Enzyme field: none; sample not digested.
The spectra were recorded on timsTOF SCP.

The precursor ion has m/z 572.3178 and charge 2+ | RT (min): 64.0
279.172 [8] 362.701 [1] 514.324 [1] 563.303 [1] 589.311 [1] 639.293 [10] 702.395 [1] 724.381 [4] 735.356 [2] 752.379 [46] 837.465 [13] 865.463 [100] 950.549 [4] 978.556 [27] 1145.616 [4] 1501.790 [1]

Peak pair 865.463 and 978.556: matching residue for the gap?
The distance between the peaks is 113.093, which fits the residue mass of leucine or isoleucine (L/I), 113.084.

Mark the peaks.
ion	m/z
y2 +LF	279.17
b5	639.29
b6 +L	752.38
b7 +L	865.46
b8 +L	978.56
b6-NH3	735.36
a6	724.38
a7	837.47
a8	950.55

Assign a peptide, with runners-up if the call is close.
MRTSYLLLF [0.85] or M(+15.99)TRFSLIIF [0.10]
The fragments do not clearly separate these candidates.

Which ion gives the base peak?
mz=865.463; ion=b7; description=the first 7 residues (MRTSYLL), charge 1+

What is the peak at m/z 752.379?
The signal at m/z 752.379 corresponds to b6, namely the first 6 residues (MRTSYL), charge 1+.

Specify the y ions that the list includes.
y2.

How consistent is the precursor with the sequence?
By calculation the m/z is 572.3152, which means an error of +4.6 ppm.